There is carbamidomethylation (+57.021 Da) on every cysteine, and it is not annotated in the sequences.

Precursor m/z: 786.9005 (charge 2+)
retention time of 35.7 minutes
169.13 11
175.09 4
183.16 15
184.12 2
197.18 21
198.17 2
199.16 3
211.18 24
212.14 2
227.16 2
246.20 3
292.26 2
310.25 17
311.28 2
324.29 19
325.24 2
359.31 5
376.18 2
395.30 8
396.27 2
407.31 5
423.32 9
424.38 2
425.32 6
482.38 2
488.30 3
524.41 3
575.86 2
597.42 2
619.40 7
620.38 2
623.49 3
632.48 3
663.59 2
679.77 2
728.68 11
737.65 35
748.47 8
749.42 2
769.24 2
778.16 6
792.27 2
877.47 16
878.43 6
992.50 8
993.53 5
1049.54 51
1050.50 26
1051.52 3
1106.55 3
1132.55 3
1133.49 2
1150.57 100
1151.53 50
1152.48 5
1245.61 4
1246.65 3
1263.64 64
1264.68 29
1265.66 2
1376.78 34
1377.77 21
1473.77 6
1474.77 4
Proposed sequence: VPLLTGDEEMELAR 0.99
Modifications: none | Monoisotopic mass: 1571.7865 Da | Mass error: -0.0 ppm | Cleavages seen: 13 of 13 | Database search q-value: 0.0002 | Neutral mass: 1571.786 Da | Order taken from the database: none
Peak labels: 169.13: a2, 175.09: y1, 197.18: b2, 246.20: y2, 292.26: b3-H2O, 310.25: b3, 359.31: y3, 395.30: a4, 423.32: b4, 424.38: b4 isotope, 488.30: y4, 524.41: b5, 619.40: y5, 620.38: y5 isotope, 623.49: y11-H2O++, 632.48: y11++, 728.68: y13-H2O++, 737.65: y13++, 748.47: y6, 749.42: y6 isotope, 778.16: p-H2O++, 877.47: y7, 878.43: y7 isotope, 992.50: y8, 993.53: y8 isotope, 1049.54: y9, 1050.50: y9 isotope, 1132.55: y10-H2O, 1150.57: y10, 1151.53: y10 isotope, 1245.61: y11-H2O, 1263.64: y11, 1264.68: y11 isotope, 1376.78: y12, 1377.77: y12 isotope, 1473.77: y13, 1474.77: y13 isotope

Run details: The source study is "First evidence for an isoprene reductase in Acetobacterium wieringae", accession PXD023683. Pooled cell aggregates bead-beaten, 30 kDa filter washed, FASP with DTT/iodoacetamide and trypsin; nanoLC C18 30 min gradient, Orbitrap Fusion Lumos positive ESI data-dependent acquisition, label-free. Experimental condition: organism: enrichment culture (Acetobacterium wieringae and Comamonas sp.); material: cells; medium: H2/bicarbonate minimal medium; treatment: isoprene; time: 10 days. Peptides were generated by digestion with trypsin. Measured on Orbitrap Fusion Lumos (HCD). Fragment tolerance: 0.5 m/z.